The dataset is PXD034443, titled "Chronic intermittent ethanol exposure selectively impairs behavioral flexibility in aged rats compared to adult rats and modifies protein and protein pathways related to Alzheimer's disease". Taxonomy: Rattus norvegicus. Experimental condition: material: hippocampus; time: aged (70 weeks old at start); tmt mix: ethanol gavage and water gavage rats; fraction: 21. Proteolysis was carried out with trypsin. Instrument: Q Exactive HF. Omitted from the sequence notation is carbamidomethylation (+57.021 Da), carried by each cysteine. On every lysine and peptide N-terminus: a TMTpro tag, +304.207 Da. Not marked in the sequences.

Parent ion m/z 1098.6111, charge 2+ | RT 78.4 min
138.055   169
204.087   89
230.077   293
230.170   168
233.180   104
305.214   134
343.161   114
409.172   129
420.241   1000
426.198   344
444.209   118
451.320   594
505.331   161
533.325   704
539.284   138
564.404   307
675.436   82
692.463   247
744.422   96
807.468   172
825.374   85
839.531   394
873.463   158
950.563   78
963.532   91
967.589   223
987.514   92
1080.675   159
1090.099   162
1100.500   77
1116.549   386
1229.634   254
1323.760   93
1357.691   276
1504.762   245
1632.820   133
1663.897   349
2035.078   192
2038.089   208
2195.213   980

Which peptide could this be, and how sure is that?
DIPNENELQFQIK (almost certain, 99%)

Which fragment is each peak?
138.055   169 [unknown]
204.087   89 [unknown]
230.077   293 [unknown]
230.170   168 [unknown]
233.180   104 [unknown]
305.214   134 [tag ion]
343.161   114 [unknown]
409.172   129 [unknown]
420.241   1000 [b1]
426.198   344 [unknown]
444.209   118 [unknown]
451.320   594 [y1]
505.331   161 [a2]
533.325   704 [b2]
539.284   138 [unknown]
564.404   307 [y2]
675.436   82 [y3-NH3]
692.463   247 [y3]
744.422   96 [b4]
807.468   172 [unknown]
825.374   85 [unknown]
839.531   394 [y4]
873.463   158 [b5]
950.563   78 [y5-NH3]
963.532   91 [unknown]
967.589   223 [y5]
987.514   92 [b6]
1080.675   159 [y6]
1090.099   162 [precursor-NH3(2+)]
1100.500   77 [unknown]
1116.549   386 [b7]
1229.634   254 [b8]
1323.760   93 [y8]
1357.691   276 [b9]
1504.762   245 [b10]
1632.820   133 [b11]
1663.897   349 [y11]
2035.078   192 [unknown]
2038.089   208 [unknown]
2195.213   980 [unknown]

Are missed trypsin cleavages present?
Missed cleavages: none.